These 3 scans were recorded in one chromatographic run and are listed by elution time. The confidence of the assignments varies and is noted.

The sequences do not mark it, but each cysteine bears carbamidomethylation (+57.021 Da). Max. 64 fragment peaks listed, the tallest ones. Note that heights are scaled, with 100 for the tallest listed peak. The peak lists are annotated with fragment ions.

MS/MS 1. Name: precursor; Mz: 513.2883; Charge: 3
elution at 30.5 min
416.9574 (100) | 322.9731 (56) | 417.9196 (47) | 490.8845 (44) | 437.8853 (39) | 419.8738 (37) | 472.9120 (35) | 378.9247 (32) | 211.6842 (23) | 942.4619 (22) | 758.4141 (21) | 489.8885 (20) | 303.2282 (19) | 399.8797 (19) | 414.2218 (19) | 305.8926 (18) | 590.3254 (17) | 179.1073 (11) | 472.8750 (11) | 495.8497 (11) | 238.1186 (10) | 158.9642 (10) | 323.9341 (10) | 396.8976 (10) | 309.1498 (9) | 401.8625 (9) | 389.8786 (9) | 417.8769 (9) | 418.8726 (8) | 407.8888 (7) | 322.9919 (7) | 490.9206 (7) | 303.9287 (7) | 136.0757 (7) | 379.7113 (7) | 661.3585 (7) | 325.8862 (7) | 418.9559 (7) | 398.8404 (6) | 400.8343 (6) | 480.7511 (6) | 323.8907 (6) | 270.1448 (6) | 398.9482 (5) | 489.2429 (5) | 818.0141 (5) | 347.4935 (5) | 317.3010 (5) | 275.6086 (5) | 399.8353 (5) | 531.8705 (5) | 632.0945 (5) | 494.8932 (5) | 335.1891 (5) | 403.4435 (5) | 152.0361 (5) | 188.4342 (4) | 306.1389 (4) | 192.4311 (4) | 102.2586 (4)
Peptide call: no confident match

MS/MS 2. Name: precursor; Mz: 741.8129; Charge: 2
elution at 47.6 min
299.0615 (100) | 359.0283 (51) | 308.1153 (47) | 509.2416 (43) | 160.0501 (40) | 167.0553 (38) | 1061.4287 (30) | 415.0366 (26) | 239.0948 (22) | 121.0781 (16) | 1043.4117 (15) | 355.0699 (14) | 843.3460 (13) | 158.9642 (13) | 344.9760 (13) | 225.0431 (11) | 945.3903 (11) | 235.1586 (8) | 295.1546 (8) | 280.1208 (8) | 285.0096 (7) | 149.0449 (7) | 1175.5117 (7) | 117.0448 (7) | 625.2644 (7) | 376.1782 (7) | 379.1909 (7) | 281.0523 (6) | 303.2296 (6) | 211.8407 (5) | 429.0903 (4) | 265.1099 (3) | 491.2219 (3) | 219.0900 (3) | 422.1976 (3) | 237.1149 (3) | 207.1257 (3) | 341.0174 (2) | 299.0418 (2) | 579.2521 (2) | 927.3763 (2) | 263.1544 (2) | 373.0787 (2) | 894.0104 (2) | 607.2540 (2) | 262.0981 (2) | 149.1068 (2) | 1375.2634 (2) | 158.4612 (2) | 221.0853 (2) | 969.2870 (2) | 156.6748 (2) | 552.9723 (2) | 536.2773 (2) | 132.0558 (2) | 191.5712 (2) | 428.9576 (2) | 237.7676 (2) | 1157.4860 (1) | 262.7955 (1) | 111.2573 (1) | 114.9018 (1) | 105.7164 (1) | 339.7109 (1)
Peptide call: not identified

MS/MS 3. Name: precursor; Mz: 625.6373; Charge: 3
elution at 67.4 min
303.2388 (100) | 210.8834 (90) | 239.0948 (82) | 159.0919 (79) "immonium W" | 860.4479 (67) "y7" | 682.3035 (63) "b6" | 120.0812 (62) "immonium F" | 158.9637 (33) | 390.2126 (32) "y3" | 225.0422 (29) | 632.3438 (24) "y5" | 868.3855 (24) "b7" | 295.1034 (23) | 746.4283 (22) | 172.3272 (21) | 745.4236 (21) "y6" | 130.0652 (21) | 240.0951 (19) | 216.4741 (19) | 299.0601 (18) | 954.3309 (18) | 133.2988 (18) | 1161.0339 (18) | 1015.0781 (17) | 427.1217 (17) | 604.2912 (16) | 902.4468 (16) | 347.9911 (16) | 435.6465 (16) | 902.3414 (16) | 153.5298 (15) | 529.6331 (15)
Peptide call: KDEPPDWFDLEIWGK
Probability: 0.90
Modified residues: none; Calculated mass: 1873.8887 Da; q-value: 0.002

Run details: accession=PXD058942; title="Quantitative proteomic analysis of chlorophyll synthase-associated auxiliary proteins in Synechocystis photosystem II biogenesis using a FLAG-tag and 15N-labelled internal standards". The biological material was derived from Synechocystis sp. PCC 6803. Conditions of this sample: strain: FLAG-ChlG/ΔchlG/ΔhliC; genotype: FLAG-tagged ChlG, chlG deletion, hliC knockout; material: thylakoid membranes; treatment: high light (300 µmol photons m-2 s-1); time: 2 h high light; medium: BG11; extract: anti-FLAG pulldown of FLAG-ChlG complexes. The digest was prepared with trypsin. MS used: Q Exactive HF.